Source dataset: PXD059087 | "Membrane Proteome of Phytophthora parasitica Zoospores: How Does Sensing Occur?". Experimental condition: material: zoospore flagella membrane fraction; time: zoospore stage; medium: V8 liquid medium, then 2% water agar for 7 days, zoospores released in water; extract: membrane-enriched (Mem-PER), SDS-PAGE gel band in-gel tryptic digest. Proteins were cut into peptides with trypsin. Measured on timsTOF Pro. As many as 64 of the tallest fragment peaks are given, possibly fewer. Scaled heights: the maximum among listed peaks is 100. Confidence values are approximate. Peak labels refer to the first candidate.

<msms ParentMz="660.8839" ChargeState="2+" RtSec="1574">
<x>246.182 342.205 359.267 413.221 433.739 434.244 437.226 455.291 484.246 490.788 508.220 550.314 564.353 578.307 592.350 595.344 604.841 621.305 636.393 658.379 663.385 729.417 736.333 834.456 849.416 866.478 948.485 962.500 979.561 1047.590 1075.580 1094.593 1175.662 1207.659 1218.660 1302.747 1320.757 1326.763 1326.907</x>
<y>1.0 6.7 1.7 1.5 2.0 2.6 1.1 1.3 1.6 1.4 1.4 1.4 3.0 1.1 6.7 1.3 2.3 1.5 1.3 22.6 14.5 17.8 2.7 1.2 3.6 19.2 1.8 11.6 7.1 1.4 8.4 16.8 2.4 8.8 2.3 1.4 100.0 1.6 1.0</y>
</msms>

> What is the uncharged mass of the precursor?
Computed: 1319.753 Da. Method: (m/z − 1.00728) × 2.

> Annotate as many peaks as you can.
y2 (246.182) | y3 (359.267) | y6 (658.379) | y7 (729.417) | y8 (866.478) | y8^2 (433.739) | y9 (979.561) | y10 (1094.593) | y11 (1207.659) | b3 (342.205) | b4 (455.291) | b5 (592.350) | b6 (663.385) | b9 (962.500) | b10 (1075.580) | a5 (564.353) | a10 (1047.590) | precursor (1320.757)

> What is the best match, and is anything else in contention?
- IIDLHAPSDIVK | 0.99

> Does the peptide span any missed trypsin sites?
The peptide contains none.

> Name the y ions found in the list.
y2, y3, y6, y7, y8, y9, y10 and y11.